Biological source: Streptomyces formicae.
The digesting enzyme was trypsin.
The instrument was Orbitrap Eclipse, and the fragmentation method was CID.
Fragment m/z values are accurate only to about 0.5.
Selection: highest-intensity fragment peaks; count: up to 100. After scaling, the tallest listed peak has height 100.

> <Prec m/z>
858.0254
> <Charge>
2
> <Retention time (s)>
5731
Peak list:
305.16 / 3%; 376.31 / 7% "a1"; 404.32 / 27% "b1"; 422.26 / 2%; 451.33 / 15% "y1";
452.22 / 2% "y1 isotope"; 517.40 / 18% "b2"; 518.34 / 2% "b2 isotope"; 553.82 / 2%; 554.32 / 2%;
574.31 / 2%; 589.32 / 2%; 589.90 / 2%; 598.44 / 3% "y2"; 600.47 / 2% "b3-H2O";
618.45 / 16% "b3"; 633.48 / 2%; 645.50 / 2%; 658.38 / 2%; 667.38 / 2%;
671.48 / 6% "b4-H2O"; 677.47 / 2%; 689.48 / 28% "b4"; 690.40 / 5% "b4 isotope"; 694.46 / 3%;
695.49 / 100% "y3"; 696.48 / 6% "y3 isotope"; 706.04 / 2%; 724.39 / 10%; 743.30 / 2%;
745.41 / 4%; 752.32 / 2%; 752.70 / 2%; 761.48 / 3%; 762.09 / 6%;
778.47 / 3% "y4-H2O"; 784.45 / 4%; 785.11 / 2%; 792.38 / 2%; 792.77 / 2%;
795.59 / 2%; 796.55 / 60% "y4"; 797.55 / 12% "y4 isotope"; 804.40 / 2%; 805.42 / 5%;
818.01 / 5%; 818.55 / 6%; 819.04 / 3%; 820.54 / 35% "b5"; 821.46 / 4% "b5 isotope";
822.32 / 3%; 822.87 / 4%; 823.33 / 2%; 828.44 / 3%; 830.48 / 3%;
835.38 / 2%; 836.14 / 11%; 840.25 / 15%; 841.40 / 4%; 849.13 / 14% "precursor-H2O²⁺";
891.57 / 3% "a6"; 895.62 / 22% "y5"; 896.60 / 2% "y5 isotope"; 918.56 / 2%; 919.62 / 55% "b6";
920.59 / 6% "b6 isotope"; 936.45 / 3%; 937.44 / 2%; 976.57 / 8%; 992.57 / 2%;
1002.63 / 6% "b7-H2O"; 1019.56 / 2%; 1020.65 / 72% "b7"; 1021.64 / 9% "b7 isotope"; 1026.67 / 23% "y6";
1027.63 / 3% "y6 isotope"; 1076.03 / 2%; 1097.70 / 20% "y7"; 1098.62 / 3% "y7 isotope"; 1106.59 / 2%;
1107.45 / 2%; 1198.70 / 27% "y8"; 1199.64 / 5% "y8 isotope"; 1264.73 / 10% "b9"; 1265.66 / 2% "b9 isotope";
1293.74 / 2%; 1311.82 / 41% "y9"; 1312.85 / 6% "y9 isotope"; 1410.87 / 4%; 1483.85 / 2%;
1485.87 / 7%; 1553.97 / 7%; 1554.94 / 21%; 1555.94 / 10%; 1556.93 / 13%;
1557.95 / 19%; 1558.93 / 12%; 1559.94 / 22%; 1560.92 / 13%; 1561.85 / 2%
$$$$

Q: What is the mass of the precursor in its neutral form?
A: 1714.036 Da, which is the difference m/z − 1.00728 multiplied by 2.

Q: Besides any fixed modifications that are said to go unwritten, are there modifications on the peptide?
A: Modified: yes (a TMTpro tag on the N-terminus and a TMTpro tag on K10).

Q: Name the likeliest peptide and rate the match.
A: [+304.2071]-VLTAMVTPFK[+304.2071] (confidence 0.99)